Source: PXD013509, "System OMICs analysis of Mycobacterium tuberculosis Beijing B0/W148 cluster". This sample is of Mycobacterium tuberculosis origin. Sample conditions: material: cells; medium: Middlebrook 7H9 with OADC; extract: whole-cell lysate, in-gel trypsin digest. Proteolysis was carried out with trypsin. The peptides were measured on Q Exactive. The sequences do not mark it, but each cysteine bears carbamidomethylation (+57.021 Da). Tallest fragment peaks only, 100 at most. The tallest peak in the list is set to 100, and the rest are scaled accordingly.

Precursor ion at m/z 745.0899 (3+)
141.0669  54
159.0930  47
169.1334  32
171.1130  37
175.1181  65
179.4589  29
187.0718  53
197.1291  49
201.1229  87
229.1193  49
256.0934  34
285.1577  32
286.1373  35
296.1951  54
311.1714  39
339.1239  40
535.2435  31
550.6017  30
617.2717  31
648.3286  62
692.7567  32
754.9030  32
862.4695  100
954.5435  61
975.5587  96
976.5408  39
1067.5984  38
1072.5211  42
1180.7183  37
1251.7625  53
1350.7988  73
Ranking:
1. ADSTVNPVVVALLSHTVELLR - very likely
Cleavages seen: 6 of 20
Species: Mycobacterium tuberculosis
Residues the ladder does not order: A1-D2, S3-V9, S14-L20
Annotated peaks:
m/z 175.1181: y1
m/z 187.0718: b2
m/z 256.0934: b3-H2O
m/z 311.1714: int VNP
m/z 954.5435: y8
m/z 1180.7183: y10
m/z 1251.7625: y11
m/z 1350.7988: y12